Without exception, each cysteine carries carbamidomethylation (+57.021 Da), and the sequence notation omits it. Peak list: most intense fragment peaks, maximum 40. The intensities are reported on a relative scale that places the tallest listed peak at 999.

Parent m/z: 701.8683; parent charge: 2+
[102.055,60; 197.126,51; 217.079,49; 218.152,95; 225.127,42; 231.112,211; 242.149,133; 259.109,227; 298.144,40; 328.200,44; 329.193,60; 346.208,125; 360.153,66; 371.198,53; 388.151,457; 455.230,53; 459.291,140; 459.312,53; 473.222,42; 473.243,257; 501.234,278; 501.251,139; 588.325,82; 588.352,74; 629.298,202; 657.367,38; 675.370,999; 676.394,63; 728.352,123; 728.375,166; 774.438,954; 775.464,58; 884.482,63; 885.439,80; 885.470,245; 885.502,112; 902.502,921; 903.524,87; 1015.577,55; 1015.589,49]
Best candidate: (pyro)-QFEIQVSELQAK
Confidence in the match: 0.99
PTMs: cyclisation to pyroglutamate on the N-terminus
Elemental formula: C63H99N15O21
Monoisotopic mass: 1401.7140 Da
Explained intensity: 82%
Cleavages seen: 9 of 11
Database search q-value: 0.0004
Precursor neutral mass: 1401.722 Da
Order not fixed by the main ion series: Q1-F2, A11-K12
Fragment matches: [(218.152, "y2"), (346.208, "y3"), (459.291, "y4"), (588.325, "y5"), (675.370, "y6"), (774.438, "y7"), (902.502, "y8"), (1015.577, "y9"), (259.109, "b2"), (388.151, "b3"), (501.234, "b4"), (629.298, "b5"), (728.352, "b6"), (328.200, "y3-H2O"), (657.367, "y6-H2O"), (884.482, "y8-H2O"), (885.470, "y8-NH3"), (231.112, "a2"), (360.153, "a3"), (473.243, "a4"), (242.149, "int. IQ"), (102.055, "Imm-E")]

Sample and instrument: The biological source of the sample is Strongyloides stercoralis. The study characterises the proteome of Strongyloides stercoralis infective third-stage larvae (iL3) cultured from the stool of an infected person. Identified proteins were annotated by GO and InterPro terms and screened for low homology and predicted B-cell epitopes to propose serodiagnostic candidates. There is no comparison between conditions. Sample details: material: infective third-stage larvae (iL3); time: 3 days agar plate culture; extract: RapiGest SF in TEAB lysate, tryptic digest. Digestion protease: trypsin. Instrument = TripleTOF 5600.